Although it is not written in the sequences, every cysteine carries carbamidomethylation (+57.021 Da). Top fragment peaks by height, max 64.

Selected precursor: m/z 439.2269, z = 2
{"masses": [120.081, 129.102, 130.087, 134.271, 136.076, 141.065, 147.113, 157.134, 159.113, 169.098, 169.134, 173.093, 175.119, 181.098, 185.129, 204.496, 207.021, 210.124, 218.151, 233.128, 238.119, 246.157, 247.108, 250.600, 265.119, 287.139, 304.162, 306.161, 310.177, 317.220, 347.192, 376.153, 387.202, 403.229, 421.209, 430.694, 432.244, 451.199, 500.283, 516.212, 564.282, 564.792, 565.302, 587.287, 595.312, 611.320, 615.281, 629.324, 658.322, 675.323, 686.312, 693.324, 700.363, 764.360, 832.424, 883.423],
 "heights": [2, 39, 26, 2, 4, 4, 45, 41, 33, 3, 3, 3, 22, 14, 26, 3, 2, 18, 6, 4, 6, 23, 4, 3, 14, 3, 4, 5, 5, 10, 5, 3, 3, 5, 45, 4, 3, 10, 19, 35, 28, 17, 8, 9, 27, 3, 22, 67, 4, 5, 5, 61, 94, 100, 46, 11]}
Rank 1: IAELM[+15.9949]ER [firm, 99%]
Modified residues: oxidation on M5
Formula: C36H64N10O13S
Monoisotopic mass: 876.4375 Da
Backbone bonds with an ion: 6 of 6
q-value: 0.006
Explained peaks: 157.13 a2, 175.12 y1, 185.13 b2, 287.14 y2-NH3, 304.16 y2, 387.20 y3-CH4SO, 451.20 y3, 500.28 y4-CH4SO, 564.28 y4, 629.32 y5-CH4SO, 693.32 y5, 700.36 y6-CH4SO, 764.36 y6

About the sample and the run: Species listed for the study: Spodoptera frugiperda and Trichoplusia ni. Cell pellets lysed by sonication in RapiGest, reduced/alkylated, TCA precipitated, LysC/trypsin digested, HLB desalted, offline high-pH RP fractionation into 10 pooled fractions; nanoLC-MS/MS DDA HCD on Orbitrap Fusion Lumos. Sample conditions: strain: High Five; material: cells; extract: tryptic peptides, high pH reversed-phase prefractionated; method: MaxQuant Andromeda peak list, HCD FTMS. Proteins were proteolysed with trypsin. Peaks come from MaxQuant's processed lists, in which most multiply charged fragments are given as 1+.